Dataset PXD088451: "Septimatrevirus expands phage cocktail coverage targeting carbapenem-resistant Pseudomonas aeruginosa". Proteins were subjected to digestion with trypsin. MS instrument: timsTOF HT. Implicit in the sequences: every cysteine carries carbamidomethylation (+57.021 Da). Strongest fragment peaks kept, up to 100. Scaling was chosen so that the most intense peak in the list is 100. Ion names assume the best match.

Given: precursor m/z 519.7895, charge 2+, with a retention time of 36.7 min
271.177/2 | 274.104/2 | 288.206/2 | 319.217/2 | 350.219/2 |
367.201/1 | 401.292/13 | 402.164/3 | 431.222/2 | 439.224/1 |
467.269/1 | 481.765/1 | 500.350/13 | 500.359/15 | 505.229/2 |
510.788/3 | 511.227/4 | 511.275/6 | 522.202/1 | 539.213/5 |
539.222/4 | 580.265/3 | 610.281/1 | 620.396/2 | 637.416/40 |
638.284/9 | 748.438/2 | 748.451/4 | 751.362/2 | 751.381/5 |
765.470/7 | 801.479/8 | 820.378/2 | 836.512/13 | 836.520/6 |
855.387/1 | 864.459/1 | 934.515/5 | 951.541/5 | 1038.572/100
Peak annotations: {"y2": 288.21, "y3": 401.29, "y4": 500.36, "y5": 637.42, "y5++": 319.22, "y6": 765.47, "y7": 836.51, "y8": 951.54, "b3": 274.10, "b4": 402.16, "b5": 539.22, "b6": 638.28, "b7": 751.38, "b8": 864.46, "y2-NH3": 271.18, "y5-NH3": 620.40, "y6-NH3": 748.45, "y8-NH3": 934.52, "y8-H2O++": 467.27, "b5-NH3": 522.20, "a5": 511.23, "p-H2O++": 510.79, "p-NH3++": 511.28, "p": 1038.57, "internal HVL": 350.22}
Putative IDs:
- SDAQHVLLR (firm)
Chemical formula: C44H75N15O14 | Mass error: +2.6 ppm | Cleavages seen: 8 of 8 | Precursor neutral mass: 1037.564 Da | Stretches of unproven order: none